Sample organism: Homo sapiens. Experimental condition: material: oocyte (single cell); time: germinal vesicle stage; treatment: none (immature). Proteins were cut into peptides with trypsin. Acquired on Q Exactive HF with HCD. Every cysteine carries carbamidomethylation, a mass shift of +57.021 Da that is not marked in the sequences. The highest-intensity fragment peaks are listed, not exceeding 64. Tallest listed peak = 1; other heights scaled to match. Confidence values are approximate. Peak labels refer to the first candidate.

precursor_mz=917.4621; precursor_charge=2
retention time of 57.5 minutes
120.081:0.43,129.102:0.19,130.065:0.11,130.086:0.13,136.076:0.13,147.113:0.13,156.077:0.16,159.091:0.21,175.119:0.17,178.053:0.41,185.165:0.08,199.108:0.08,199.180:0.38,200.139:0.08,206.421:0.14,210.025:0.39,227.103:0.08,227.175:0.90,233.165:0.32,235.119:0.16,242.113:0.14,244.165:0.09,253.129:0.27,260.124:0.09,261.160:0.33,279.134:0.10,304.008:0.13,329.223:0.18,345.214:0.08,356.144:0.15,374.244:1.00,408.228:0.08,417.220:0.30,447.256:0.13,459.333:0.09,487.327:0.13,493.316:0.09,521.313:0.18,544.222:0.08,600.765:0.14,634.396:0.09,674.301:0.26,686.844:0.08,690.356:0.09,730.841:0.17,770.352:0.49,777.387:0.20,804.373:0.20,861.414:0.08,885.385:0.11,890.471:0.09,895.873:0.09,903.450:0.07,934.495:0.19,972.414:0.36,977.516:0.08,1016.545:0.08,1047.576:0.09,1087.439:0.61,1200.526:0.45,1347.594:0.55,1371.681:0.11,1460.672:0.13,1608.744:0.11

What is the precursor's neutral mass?
In daltons, 1832.910, from (m/z − 1.00728) × 2.

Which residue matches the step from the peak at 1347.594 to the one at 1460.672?
They sit 113.078 apart, and that matches leucine or isoleucine (L/I) (residue mass 113.084).

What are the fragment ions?
175.119: y1, 417.220: y3, 770.352: y6, 885.385: y7, 972.414: y8, 1087.439: y9, 544.222: y9^2, 1200.526: y10, 600.765: y10^2, 1347.594: y11, 674.301: y11^2, 1460.672: y12, 730.841: y12^2, 804.373: y13^2, 227.175: b2, 374.244: b3, 487.327: b4, 634.396: b5, 199.180: a2, 459.333: a4, 233.165: internal LF-28, 261.160: internal LF, 408.228: internal FIF, 521.313: internal LFIF, 120.081: Imm-F

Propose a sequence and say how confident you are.
ILFIFIDSDHTDNQR (near certain)

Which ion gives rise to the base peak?
m/z 374.244 = b3; the first 3 residues (ILF), charge 1+.

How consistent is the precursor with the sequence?
Theoretical m/z = 917.4601, thus error = +2.1 ppm.

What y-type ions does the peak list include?
y1, y3, y6, y7, y8, y9, y10, y11, y12 and y13.